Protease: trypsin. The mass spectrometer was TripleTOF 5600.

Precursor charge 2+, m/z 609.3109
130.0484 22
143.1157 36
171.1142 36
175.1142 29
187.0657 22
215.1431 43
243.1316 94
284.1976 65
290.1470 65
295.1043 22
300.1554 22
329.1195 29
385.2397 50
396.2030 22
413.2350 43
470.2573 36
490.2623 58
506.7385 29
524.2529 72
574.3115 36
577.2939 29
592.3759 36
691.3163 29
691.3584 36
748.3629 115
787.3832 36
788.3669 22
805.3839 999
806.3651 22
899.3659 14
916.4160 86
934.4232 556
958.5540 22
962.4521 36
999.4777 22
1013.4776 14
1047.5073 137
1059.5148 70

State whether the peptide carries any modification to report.
No, none to report.

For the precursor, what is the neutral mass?
1216.607 Da = 2 × (m/z − 1.00728).

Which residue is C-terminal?
Arginine, i.e. R.

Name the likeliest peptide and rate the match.
GLLEGGNSSLDR
Assignment confidence: 0.99

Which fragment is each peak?
143.1157: a(2) | 171.1142: b(2) | 284.1976: b(3) | 290.1470: y(2) | 300.1554: int. LEG | 413.2350: b(4) | 470.2573: b(5) | 490.2623: y(4) | 524.2529: y(10)^2 | 577.2939: y(5) | 748.3629: y(7) | 787.3832: y(8)-18 | 788.3669: y(8)-17 | 805.3839: y(8) | 916.4160: y(9)-18 | 934.4232: y(9) | 1047.5073: y(10)

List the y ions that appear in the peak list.
y2, y4, y5, y7, y8, y9 and y10.

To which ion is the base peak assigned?
Ion y(8) is the peak at m/z 805.3839: the last 8 residues (GGNSSLDR), charge 1+.

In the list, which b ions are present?
b2, b3, b4 and b5.

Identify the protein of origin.
AT5g35440/MOK9_2 (NOT10, Q93ZI7), residues 462 to 473; number of other genes with the same peptide: 4.